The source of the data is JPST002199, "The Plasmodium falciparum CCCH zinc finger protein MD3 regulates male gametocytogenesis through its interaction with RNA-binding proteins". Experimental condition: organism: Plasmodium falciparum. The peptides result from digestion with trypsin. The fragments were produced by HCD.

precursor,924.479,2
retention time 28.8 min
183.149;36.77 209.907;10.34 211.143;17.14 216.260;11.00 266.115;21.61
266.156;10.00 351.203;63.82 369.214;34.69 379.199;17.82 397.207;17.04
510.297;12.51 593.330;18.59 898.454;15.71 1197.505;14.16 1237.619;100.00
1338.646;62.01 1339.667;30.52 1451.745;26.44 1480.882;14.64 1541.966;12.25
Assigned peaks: 183.149 [PI-CO internal], 211.143 [PI internal], 266.115 [b3-H2O+], 369.214 [a4+], 379.199 [b4-H2O+], 397.207 [b4+], 510.297 [b5+], 593.330 [b6-H2O+], 898.454 [y9+], 1237.619 [y12+], 1338.646 [y13+], 1451.745 [y14+]
Candidates:
1) EGPIITPLEGEQAGTAHK, uncertain